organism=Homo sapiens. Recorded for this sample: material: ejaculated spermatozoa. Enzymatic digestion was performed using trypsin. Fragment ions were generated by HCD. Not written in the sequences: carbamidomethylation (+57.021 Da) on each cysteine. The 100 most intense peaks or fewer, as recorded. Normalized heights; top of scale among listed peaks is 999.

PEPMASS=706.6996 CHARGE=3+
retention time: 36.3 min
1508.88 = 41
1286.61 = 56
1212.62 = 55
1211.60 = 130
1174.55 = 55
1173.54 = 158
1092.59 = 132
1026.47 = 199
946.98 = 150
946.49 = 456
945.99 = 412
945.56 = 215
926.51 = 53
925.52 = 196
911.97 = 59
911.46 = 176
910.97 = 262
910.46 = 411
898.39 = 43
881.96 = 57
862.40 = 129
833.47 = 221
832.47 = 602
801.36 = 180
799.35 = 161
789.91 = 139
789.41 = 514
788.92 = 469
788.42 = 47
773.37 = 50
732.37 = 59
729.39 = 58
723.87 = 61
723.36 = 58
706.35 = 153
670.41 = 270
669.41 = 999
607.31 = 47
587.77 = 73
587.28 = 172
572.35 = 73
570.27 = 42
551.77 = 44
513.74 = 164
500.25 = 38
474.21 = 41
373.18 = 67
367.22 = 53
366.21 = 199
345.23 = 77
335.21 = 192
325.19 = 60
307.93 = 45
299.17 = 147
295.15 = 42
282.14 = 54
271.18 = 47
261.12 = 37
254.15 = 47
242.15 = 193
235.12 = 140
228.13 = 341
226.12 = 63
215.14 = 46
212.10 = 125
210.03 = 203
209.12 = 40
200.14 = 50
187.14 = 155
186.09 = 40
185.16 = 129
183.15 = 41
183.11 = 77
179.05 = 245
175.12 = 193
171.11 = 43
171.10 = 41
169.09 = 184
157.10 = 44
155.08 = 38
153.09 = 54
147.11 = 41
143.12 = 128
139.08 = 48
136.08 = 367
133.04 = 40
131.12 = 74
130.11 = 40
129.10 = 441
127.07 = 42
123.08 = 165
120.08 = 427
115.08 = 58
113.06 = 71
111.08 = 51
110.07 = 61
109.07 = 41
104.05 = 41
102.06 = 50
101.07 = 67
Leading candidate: AGVAGCREPQFIYPNIIGR - 99%
Modified residues: only the fixed ones | Molecular formula: C94H148N28O26S | Precursor mass error: -3.3 ppm | Share of listed intensity explained: 57% | Neutral mass: 2117.077 Da
Annotation:
mz,ion
175.12,y1 +R
345.23,y3 +IG
572.35,y5 +NI
669.41,y6 +P
335.21,y6²⁺
832.47,y7 +Y
945.56,y8 +I
881.96,y14²⁺
910.46,y15²⁺ +G
945.99,y16²⁺ +A
228.13,b3 +AGV
299.17,b4 +A
801.36,b8
513.74,b10²⁺ +PQ
1173.54,b11 +F
587.28,b11²⁺
101.07,a2
200.14,a3
271.18,a4
773.37,a8
129.10,GV-CO internal
143.12,VA-CO internal
157.10,GV internal
171.11,VA internal
212.10,PN internal
226.12,PQ internal
261.12,YP internal
325.19,PNI internal
373.18,PQF internal
102.06,immonium E
120.08,immonium F
133.04,immonium C(cam)
136.08,immonium Y
130.11,GV-CO internal iso1
670.41,y6 iso1
833.47,y7 iso1
910.97,y15²⁺ iso1
911.46,y15²⁺ iso2
911.97,y15²⁺ iso3
946.49,y16²⁺ iso1
1174.55,b11 iso1